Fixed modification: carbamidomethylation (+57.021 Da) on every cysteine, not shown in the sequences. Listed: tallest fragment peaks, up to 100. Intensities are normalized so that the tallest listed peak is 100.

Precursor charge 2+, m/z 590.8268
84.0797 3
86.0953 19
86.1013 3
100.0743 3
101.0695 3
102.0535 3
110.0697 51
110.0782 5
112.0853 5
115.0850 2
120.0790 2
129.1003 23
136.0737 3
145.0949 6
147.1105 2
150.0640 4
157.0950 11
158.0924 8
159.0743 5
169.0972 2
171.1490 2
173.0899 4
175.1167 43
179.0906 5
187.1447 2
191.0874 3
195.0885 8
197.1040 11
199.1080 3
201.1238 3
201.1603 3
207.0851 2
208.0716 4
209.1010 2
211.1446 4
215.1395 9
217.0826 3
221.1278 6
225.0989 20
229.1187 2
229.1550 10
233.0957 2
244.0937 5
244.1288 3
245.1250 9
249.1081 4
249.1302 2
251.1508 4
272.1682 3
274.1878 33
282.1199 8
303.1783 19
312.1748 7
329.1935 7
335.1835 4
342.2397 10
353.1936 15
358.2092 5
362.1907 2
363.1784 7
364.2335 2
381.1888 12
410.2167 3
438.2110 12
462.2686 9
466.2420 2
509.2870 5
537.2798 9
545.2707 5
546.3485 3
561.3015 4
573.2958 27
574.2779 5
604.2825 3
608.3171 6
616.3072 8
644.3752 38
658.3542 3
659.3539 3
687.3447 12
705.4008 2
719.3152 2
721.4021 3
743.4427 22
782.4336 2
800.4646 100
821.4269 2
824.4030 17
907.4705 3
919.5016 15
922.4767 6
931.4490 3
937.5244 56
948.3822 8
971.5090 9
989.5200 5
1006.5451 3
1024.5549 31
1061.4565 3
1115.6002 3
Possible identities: {"GVSHGVAIGEVR": "very high"}
Calculated mass: 1179.6360 Da; Cleavages seen: 9 of 11; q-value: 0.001; Source protein: Phosphoenolpyruvate-protein phosphotransferase (ptsI, A0ABY3ZB37); Residues: 9-20; Protein's organism: Streptomyces rimosus; Neutral mass: 1179.639 Da; Cleavage: one end was not made by the enzyme
Fragment ions: 86.0953 immonium L/I | 110.0697 immonium H | 129.1003 a_2 | 157.0950 b_2 | 158.0924 y_1-NH3 | 175.1167 y_1 | 195.0885 int(HG) | 197.1040 int(SH-CO) | 201.1238 int(EV-CO) | 225.0989 int(SH) | 229.1187 int(EV) | 244.1288 b_3 | 274.1878 y_2 | 282.1199 int(SHG) | 353.1936 a_4 | 363.1784 b_4-H2O | 381.1888 b_4 | 410.2167 a_5 | 438.2110 b_5 | 509.2870 a_6 | 537.2798 b_6 | 608.3171 b_7 | 644.3752 y_6 | 721.4021 b_8 | 743.4427 y_7 | 800.4646 y_8 | 907.4705 b_10 | 937.5244 y_9 | 1024.5549 y_10

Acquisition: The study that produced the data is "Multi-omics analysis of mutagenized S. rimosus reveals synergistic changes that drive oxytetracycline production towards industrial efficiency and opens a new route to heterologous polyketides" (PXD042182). The sample material stems from Streptomyces rimosus subsp. rimosus. Sample details: material: cells. Digest: trypsin. The spectra were recorded on Q Exactive HF. Multiply charged fragments may be listed at their singly charged m/z, since the data were charge-deconvoluted.